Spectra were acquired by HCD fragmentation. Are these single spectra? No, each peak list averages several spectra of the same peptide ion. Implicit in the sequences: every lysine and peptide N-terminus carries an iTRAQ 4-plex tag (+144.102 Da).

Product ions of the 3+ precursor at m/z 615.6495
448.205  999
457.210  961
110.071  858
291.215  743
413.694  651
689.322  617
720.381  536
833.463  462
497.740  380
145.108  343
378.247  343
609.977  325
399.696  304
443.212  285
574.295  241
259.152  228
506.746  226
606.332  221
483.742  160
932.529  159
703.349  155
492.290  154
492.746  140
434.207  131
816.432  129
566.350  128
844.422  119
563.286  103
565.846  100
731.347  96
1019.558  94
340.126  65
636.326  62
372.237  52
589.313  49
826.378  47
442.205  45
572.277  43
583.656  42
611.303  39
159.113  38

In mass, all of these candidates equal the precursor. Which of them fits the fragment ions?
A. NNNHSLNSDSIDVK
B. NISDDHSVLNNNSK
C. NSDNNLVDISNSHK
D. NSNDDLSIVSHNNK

The peptide is NISDDHSVLNNNSK (B). Totals of matched b and y ions: 3 for A, 18 for B, 3 for C and 2 for D.

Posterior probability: 0.99
Matched peaks: y1+ = 291.215, y2+ = 378.247, y3+ = 492.290, y4+ = 606.332, y5+ = 720.381, y6+ = 833.463, y7+ = 932.529, y8+ = 1019.558, y10++ = 636.326, b1+ = 259.152, b2+ = 372.237, b4+ = 574.295, b5+ = 689.322, b6+ = 826.378, b6++ = 413.694, b7++ = 457.210, b8++ = 506.746, b9++ = 563.286, y5-NH3+ = 703.349, y6-NH3+ = 816.432, b7-H2O++ = 448.205, b8-H2O++ = 497.740, b10-H2O++ = 611.303, parent-NH3+++ = 609.977, internal DHS = 340.126, Imm-H = 110.071, whole tag = 145.108